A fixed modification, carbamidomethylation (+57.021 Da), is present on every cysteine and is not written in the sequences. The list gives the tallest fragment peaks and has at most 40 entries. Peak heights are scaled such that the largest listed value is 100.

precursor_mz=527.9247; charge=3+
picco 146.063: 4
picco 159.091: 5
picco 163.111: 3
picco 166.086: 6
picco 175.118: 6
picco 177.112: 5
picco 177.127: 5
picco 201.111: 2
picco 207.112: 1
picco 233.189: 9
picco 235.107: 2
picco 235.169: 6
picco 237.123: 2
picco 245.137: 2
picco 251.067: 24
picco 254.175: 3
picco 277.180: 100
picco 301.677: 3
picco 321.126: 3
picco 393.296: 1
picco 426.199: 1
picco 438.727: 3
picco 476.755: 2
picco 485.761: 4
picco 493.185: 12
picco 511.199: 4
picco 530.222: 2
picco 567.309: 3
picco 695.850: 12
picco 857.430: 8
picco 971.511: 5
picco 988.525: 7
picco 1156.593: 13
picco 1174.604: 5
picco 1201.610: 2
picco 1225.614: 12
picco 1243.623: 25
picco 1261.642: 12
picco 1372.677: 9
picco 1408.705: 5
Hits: {"[Acetyl]-MFSWLGTDDRRR": "99%"}
Mods: acetylation on the N-terminus; Molecular formula: C68H104N22O20S; Error: +0.3 ppm; Matched intensity: 33%; Protein: EH domain-containing protein 3 (EHD3, Q9NZN3); Residues: 1-12; Neutral mass: 1580.752 Da
Matched peaks: 1243.62 is y(10)-H2O, 1156.59 is y(9)-H2O, 1261.64 is y(10), 695.85 is y(11)-H2O++, 857.43 is y(7)-H2O, 988.53 is y(8), 175.12 is y(1), 1174.60 is y(9), 1408.71 is y(11), 159.09 is immonium W, 146.06 is a(1), 485.76 is y(8)-H2O++, 301.68 is y(4)++, 321.13 is b(2)

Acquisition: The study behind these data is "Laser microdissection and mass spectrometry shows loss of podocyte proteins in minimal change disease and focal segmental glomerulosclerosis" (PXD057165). The sample originates from Homo sapiens. The sample: material: kidney glomeruli (laser-microdissected, FFPE biopsy); clinical group: membranous nephropathy. The digesting enzyme was trypsin. The measurements were made on Q Exactive.